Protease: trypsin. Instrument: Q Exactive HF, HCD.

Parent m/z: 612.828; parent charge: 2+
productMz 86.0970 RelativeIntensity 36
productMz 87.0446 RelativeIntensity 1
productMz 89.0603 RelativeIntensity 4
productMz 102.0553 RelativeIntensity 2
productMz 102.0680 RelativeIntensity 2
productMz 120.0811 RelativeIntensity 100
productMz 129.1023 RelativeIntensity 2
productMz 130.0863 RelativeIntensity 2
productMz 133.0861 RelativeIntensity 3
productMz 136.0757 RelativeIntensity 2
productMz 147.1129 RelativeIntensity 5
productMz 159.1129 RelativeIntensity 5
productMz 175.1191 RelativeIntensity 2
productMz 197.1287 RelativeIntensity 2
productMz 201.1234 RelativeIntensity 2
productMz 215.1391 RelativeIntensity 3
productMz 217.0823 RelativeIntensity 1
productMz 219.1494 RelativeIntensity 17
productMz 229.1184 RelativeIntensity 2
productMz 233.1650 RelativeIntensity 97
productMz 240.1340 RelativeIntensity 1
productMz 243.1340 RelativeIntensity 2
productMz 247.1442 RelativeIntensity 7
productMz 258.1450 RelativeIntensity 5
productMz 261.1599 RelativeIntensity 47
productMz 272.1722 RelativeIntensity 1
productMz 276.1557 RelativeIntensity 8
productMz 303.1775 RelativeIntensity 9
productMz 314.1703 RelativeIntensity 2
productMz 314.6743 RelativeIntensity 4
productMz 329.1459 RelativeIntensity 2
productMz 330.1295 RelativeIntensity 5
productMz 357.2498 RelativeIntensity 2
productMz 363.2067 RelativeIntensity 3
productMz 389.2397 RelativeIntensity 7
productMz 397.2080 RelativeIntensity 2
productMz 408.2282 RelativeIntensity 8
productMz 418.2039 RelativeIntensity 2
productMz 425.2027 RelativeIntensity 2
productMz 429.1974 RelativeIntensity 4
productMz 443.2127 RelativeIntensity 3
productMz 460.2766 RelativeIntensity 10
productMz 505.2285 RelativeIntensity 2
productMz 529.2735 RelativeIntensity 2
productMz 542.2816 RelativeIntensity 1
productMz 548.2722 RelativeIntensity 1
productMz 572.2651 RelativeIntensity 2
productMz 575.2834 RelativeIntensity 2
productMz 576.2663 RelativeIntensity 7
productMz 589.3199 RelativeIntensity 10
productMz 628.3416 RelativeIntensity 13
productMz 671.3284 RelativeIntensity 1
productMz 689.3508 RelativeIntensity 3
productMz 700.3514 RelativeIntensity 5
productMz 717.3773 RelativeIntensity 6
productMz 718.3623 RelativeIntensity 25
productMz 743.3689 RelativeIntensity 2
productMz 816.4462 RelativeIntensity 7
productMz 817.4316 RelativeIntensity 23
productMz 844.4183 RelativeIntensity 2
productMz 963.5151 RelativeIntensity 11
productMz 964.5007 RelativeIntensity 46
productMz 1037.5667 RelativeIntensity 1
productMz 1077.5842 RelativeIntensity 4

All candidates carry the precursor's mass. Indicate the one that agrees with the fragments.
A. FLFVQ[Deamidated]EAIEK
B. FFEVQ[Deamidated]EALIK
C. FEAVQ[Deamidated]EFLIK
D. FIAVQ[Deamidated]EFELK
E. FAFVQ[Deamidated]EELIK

Pick A, FLFVQ[Deamidated]EAIEK. Compare the matched b and y ions: 11 for A, 2 for B, 3 for C, 6 for D and 2 for E.

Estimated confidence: confident
Labelled peaks:
immonium F	120.0811
a2	233.1650
b2	261.1599
y8	964.5007
immonium L/I	86.0970
y6	718.3623
y7	817.4316
int. FV-CO	219.1494
y4	460.2766
y5	589.3199
b3	408.2282
y2	276.1557
y3	389.2397
int. FV	247.1442
int. Q[Deamidated]EA	330.1295
y6-H2O	700.3514
y1	147.1129
y2-H2O	258.1450
y9	1077.5842
int. VQ[Deamidated]EA	429.1974
int. IE-CO	215.1391
int. Q[Deamidated]EAI	443.2127
y1-NH3	130.0863
y1-H2O	129.1023
int. FVQ[Deamidated]E	505.2285
immonium E	102.0553
int. EAI	314.1703
int. IE	243.1340
int. VQ[Deamidated]-CO	201.1234
int. VQ[Deamidated]	229.1184